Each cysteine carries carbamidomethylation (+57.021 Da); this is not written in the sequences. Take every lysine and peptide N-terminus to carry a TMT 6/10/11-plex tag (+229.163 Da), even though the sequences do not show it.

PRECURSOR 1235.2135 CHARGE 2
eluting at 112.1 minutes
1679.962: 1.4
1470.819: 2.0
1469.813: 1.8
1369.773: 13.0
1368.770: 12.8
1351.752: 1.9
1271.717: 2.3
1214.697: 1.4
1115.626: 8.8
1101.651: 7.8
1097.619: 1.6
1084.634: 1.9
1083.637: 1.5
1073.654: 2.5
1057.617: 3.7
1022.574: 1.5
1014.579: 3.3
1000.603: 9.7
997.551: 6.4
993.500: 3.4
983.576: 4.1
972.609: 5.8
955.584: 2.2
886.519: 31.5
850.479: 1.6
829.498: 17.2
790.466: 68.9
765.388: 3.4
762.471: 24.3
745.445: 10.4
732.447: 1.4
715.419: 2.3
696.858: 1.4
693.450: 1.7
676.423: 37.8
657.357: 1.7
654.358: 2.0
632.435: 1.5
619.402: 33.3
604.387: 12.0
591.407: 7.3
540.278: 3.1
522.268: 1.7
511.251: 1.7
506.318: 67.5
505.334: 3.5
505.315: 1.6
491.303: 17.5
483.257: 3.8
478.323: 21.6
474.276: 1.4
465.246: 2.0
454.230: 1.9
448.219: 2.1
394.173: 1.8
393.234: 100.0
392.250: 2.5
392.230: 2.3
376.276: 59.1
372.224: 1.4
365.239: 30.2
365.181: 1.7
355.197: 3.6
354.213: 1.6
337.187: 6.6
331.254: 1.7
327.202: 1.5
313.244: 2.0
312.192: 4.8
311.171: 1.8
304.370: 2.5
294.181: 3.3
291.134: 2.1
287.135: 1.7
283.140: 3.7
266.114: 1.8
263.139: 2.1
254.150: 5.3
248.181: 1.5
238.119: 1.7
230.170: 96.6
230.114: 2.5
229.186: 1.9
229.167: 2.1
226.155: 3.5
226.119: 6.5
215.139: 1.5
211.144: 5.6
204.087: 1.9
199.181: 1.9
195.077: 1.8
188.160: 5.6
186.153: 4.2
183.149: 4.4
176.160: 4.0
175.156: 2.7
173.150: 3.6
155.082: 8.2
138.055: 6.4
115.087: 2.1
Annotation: y1 +K at 376.276; y2 +D at 491.303; y3 +I at 604.387; y4 +Q at 732.447; y5 +P at 829.498; y6 +G at 886.519; y7 +Q at 1014.579; y8 +T at 1115.626; y9 +V at 1214.697; y10 +G at 1271.717; y11 +P at 1368.770; y12 +T at 1469.813; y14 +PL at 1679.962; b1 +Y at 393.234; b2 +I at 506.318; b3 +L at 619.402; b4 +G at 676.423; b5 +N at 790.466; b7 +PL at 1000.603; b8 +T at 1101.651; y2-NH3 at 474.276; y4-NH3 at 715.419; y7-NH3 at 997.551; y8-H2O at 1097.619; y11-NH3 at 1351.752; b7-NH3 at 983.576; b8-H2O at 1083.637; b8-NH3 at 1084.634; a1 at 365.239; a2 at 478.323; a3 at 591.407; a5 at 762.471; a7 at 972.609; a8 at 1073.654; internal PG at 155.082; internal PL-CO at 183.149; internal PL at 211.144; internal LT at 215.139; internal PQ at 226.119; internal TQ at 230.114; internal PGV at 254.150; internal QGP at 283.140; internal TQG at 287.135; internal PLT-H2O at 294.181; internal PLT at 312.192; internal TPGV at 355.197; internal PQID at 454.230; internal PGVTQ at 483.257; internal PGVTQG at 540.278; cleaved tag at 230.170; y11 M+1 at 1369.773; y12 M+1 at 1470.819
Candidate sequences:
  YILGNPLTPGVTQGPQIDK: 0.99
Modified residues: only the fixed ones
Calculated monoisotopic mass: 2468.4045 Da
Source protein: Aldehyde dehydrogenase 1A1 (ALDH1A1, P00352)
Residues: 330-348
Protein's organism: Homo sapiens
Precursor neutral mass: 2468.412 Da
Order taken from the database: P6-L7

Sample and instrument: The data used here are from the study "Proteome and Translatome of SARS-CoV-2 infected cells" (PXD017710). Source species: Homo sapiens. Recorded for this sample: run type: fraction series; material: cells; fraction: 7. Enzymatic digestion was performed using trypsin. Fragmentation by HCD; spectra measured on Q Exactive HF.